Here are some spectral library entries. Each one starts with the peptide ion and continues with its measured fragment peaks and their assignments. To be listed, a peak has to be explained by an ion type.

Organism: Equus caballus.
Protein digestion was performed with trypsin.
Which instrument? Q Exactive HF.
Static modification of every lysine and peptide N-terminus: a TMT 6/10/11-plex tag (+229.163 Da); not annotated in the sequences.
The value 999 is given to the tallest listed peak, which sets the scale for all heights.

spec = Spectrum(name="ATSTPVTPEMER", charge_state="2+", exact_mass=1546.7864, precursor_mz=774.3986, peaks=[(230.170, 999, "cleaved tag"), (175.119, 915, "y1"), (590.334, 677, "b4"), (958.465, 647, "y8"), (301.207, 554, "b1"), (435.201, 411, "y3"), (489.286, 399, "b3"), (273.212, 373, "a1"), (887.503, 347, "b7"), (786.455, 341, "b6"), (227.102, 323, "PE internal"), (1247.593, 314, "y11"), (402.254, 303, "b2"), (661.297, 299, "y5"), (562.339, 273, "a4"), (644.270, 264, "y5-NH3"), (572.323, 229, "b4-H2O"), (1146.545, 202, "y10"), (758.460, 141, "a6"), (358.142, 139, "PEM internal"), (199.107, 136, "TP internal"), (418.175, 136, "y3-NH3"), (487.185, 117, "PEME internal"), (298.176, 117, "TPV internal"), (261.090, 113, "EM internal"), (1059.513, 112, "y9"), (374.259, 106, "a2"), (158.092, 105, "y1-NH3"), (461.291, 103, "a3"), (765.393, 101, "parent-H2O++"), (762.343, 97, "y6"), (1113.598, 87, "b9"), (471.276, 79, "b3-H2O"), (287.134, 78, "y2-NH3"), (328.150, 73, "TPE internal"), (112.087, 71, "immonium R-NH3"), (869.493, 71, "b7-H2O"), (745.317, 67, "y6-NH3"), (941.438, 66, "y8-NH3"), (304.161, 66, "y2"), (169.133, 66, "PV-CO internal"), (859.507, 65, "a7"), (197.128, 61, "PV internal")])
Confidence: confident

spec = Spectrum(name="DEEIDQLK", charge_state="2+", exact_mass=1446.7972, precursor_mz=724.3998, peaks=[(831.393, 999, "b5"), (230.170, 730, "cleaved tag"), (603.283, 642, "b3"), (376.275, 574, "y1"), (617.419, 568, "y3"), (959.452, 435, "b6"), (345.196, 400, "b1"), (474.240, 321, "b2"), (732.445, 254, "y4"), (716.365, 253, "b4"), (575.288, 244, "a3"), (489.360, 236, "y2"), (446.245, 186, "a2"), (600.391, 180, "y3-NH3"), (1072.536, 166, "b7"), (845.530, 157, "y5"), (1103.616, 129, "y7"), (688.370, 118, "a4"), (931.456, 97, "a6"), (974.572, 87, "y6"), (715.400, 70, "parent-H2O++"), (599.408, 60, "y3-H2O"), (357.176, 45, "IDQ internal"), (244.093, 45, "DQ internal"), (1044.540, 41, "a7"), (813.383, 39, "b5-H2O"), (1085.601, 31, "y7-H2O"), (229.118, 21, "ID internal"), (259.092, 18, "EE internal")])
Confidence: confident

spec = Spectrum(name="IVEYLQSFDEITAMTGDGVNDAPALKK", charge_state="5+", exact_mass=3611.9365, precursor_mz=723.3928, peaks=[(507.857, 999, "y5++"), (734.428, 854, "b4"), (543.376, 629, "y6++"), (571.365, 617, "b3"), (657.911, 442, "y8++"), (847.512, 423, "b5"), (120.081, 301, "immonium F"), (230.170, 246, "cleaved tag"), (975.571, 238, "b6"), (245.077, 215, "DE internal"), (136.076, 209, "immonium Y"), (376.275, 207, "y1"), (1014.707, 201, "y5"), (600.889, 179, "y7++"), (735.955, 147, "y10++"), (459.331, 133, "y4++"), (442.322, 132, "b2"), (821.980, 127, "y12++"), (343.254, 121, "b1"), (230.077, 107, "ND internal"), (350.134, 103, "SFD internal"), (207.113, 94, "SF-CO internal"), (872.505, 89, "y13++"), (198.087, 85, "QS-H2O internal"), (1044.589, 84, "b7-H2O"), (1062.604, 82, "b7"), (706.433, 81, "a4"), (423.812, 81, "y3++"), (263.102, 78, "FD internal"), (173.092, 67, "TA internal"), (392.145, 66, "FDE internal"), (235.107, 66, "SF internal"), (242.150, 64, "LQ internal"), (197.128, 63, "IT-H2O internal"), (733.533, 59, "y2"), (649.398, 57, "y8-NH3++"), (793.468, 55, "y11++"), (274.103, 53, "TGD internal"), (315.259, 52, "a1"), (1085.745, 50, "y6"), (301.114, 49, "NDA internal"), (233.095, 48, "MT internal"), (215.139, 48, "IT internal"), (367.270, 47, "y2++"), (145.097, 45, "TA-CO internal"), (217.082, 42, "DE-CO internal"), (1453.740, 42, "b10"), (479.176, 41, "SFDE internal"), (169.097, 40, "AP internal"), (1324.700, 36, "b9"), (917.654, 36, "y4"), (216.098, 35, "QS internal")])
Confidence: confident

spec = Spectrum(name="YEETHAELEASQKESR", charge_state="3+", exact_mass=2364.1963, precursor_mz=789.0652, peaks=[(110.072, 999, "immonium H"), (545.256, 884, "b7++"), (230.170, 874, "cleaved tag"), (445.216, 825, "b5++"), (752.366, 795, "b4"), (262.151, 718, "y2"), (651.318, 549, "b3"), (480.735, 477, "b6++"), (175.119, 407, "y1"), (1034.578, 386, "y7"), (517.793, 369, "y7++"), (522.276, 341, "b2"), (638.856, 331, "y9++"), (1163.622, 300, "y8"), (1276.705, 295, "y9"), (393.233, 282, "b1"), (889.424, 282, "b5"), (1476.785, 272, "y11"), (783.069, 253, "parent-H2O+++"), (1405.747, 237, "y10"), (963.541, 232, "y6"), (807.425, 230, "y12++"), (1089.503, 224, "b7"), (738.896, 211, "y11++"), (986.992, 210, "y15++"), (601.798, 204, "b8++"), (857.949, 179, "y13++"), (436.211, 171, "b5-H2O++"), (734.355, 170, "b4-H2O"), (666.318, 168, "b9++"), (623.323, 164, "a3"), (960.462, 161, "b6"), (365.238, 137, "a1"), (1331.632, 129, "b9"), (922.470, 127, "y14++"), (1146.601, 109, "y8-NH3"), (1052.532, 107, "b14++"), (494.281, 106, "a2"), (861.430, 106, "a5"), (1017.553, 104, "y7-NH3"), (239.114, 99, "TH internal"), (724.370, 98, "a4"), (1202.591, 93, "b8"), (391.193, 88, "y3"), (482.273, 84, "y6++"), (701.837, 84, "b10++")])
Confidence: confident

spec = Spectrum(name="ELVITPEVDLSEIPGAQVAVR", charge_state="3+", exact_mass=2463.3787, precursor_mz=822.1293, peaks=[(797.462, 999, "y8"), (785.497, 671, "b5"), (684.449, 442, "b4"), (571.365, 420, "b3"), (441.197, 370, "PEVD internal"), (227.102, 336, "PE internal"), (230.170, 209, "cleaved tag"), (472.297, 195, "b2"), (226.118, 189, "PGA internal"), (155.081, 186, "PG internal"), (175.119, 164, "y1"), (354.177, 163, "PGAQ internal"), (1011.592, 161, "b7"), (767.486, 123, "b5-H2O"), (910.547, 122, "y9"), (199.108, 116, "TP internal"), (1225.687, 113, "b9"), (1126.620, 101, "y11"), (700.410, 98, "y7"), (359.212, 88, "b1"), (326.170, 78, "PEV internal"), (201.123, 72, "LS internal"), (399.235, 70, "y8++"), (1039.588, 68, "y10"), (453.245, 66, "PGAQV internal"), (524.282, 56, "PGAQVA internal"), (780.435, 54, "y8-NH3"), (217.082, 44, "SE internal"), (345.224, 41, "y3"), (543.370, 41, "a3"), (229.118, 36, "EV internal"), (444.294, 36, "y4"), (183.113, 34, "LS-H2O internal"), (328.150, 34, "TPE internal"), (757.501, 29, "a5")])
Confidence: confident